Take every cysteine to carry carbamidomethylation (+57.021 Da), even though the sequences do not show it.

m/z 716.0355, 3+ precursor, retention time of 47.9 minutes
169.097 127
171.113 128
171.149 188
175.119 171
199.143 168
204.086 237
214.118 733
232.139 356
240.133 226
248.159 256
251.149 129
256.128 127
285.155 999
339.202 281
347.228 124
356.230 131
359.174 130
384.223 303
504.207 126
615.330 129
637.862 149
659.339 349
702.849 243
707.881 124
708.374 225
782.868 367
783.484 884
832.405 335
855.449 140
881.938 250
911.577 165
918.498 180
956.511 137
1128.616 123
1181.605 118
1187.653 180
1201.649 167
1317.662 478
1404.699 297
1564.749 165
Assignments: {"171.113": "int(AV)", "171.149": "int(VV-CO)", "199.143": "int(VV)", "214.118": "b2", "248.159": "y2", "285.155": "b3", "347.228": "y3", "356.230": "a4", "359.174": "int(VVC)", "384.223": "b4", "659.339": "y11 2+", "702.849": "y12 2+", "782.868": "y13 2+", "832.405": "y14 2+", "855.449": "y7", "881.938": "y15 2+", "956.511": "y8", "1317.662": "y11", "1404.699": "y12", "1564.749": "y13"}
Rank 1: VNAVVVCSPTYTHEEIVTK
ID confidence: firm
PTMs: only the fixed ones
Monoisotopic mass: 2145.0776 Da
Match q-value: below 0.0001
Source protein: Inositol 2-dehydrogenase (100120331, A0A7M7HEE9)
Protein positions: 111-129
Neutral mass: 2145.085 Da

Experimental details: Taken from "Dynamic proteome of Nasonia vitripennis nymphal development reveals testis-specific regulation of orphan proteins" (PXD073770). Organism of origin: Nasonia vitripennis. The protein sample was treated with trypsin for digestion. Acquired on Q Exactive HF.